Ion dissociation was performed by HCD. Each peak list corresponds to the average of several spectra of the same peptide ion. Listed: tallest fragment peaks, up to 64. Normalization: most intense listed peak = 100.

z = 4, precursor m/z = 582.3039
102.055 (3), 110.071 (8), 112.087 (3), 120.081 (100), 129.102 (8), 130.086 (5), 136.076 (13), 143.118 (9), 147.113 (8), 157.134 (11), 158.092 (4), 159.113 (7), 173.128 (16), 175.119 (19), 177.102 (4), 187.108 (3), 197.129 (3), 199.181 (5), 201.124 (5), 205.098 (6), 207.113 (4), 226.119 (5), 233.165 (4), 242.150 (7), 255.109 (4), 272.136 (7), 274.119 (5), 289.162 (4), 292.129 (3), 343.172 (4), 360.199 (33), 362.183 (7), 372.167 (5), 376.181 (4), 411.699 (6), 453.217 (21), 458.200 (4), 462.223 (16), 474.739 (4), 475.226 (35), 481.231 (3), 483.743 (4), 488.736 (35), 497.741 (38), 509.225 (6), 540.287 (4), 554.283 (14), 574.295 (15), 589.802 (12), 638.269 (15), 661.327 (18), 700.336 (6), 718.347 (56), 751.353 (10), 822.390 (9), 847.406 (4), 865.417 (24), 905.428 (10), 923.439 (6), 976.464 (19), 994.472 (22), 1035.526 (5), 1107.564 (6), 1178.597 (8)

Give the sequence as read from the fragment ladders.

The precursor ion (m/z 582.3039, charge 4+) has a neutral mass of 2325.186 Da.

y series read C-terminus first; origin at water plus a proton (19.018):
y1 175.119: +156.101 = R
y2 289.162: +114.043 = N
y3 360.199: +71.037 = A
y4 475.226: +115.027 = D
y5 574.295: +99.069 = V
y6 661.327: +87.032 = S
y7 718.347: +57.020 = G
y8 865.417: +147.070 = F
y10 1035.526: +170.109 = perhaps A + V, or G + L/I (order unknown)
Gap from the last y ion to MH+: 1290.67 = a stretch that the mass alone does not identify

With a proton (1.007) as the starting point, the b ladder from the N-terminus reads:
b? 372.167: +371.160 = a stretch that the mass alone does not identify
b? 509.225: +137.058 = H
b? 638.269: +129.044 = E
b? 751.353: +113.084 = L/I
b? 822.390: +71.037 = A
b? 923.439: +101.049 = T
b? 994.472: +71.033 = A
b? 1107.564: +113.092 = L/I
b? 1178.597: +71.033 = A

Between the cleavages of b 1178.597 and y 1035.526, by the precursor mass: 113.08 = L/I

What the steps support is <gap 371.160>HELATALAL<gap 170.109>FGSVDANR; they leave the rest open. Leu and Ile weigh the same, so both are written L.

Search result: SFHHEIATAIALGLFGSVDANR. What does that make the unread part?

371.160 Da is SFH, whose residues add up to 371.159.
170.109 Da is GL, whose residues add up to 170.106.
Its calculated mass is 2325.187 Da, and the precursor gives 2325.186.

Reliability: secure
Identified fragments: immonium F (120.08) | y7+ (718.35) | b9++ (497.74) | y4+ (475.23) | b9-H2O++ (488.74) | y3+ (360.20) | y8+ (865.42) | b9+ (994.47) | b8-H2O++ (453.22) | y1+ (175.12) | b9-H2O+ (976.46) | y6+ (661.33) | b8++ (462.22) | b5+ (638.27) | y5+ (574.30) | b10++ (554.28) | b11++ (589.80) | b8-H2O+ (905.43) | b6+ (751.35) | b7+ (822.39) | immonium H (110.07) | b11+ (1178.60) | y2-NH3+ (272.14) | ALG internal (242.15) | SV-CO internal (159.11) | FG internal (205.10) | b10+ (1107.56) | b4+ (509.23) | b7++ (411.70) | b8+ (923.44) | y7-H2O+ (700.34) | FGS-H2O internal (274.12) | b3+ (372.17) | y10+ (1035.53) | y4-NH3+ (458.20) | y1-NH3+ (158.09) | b6++ (376.18) | FG-CO internal (177.10) | y2+ (289.16) | y8-H2O+ (847.41) | y3-NH3+ (343.17) | a2+ (207.11) | SV internal (187.11) | FGS internal (292.13) | immonium E (102.06) | immonium R-NH3 (112.09) | a4+ (481.23)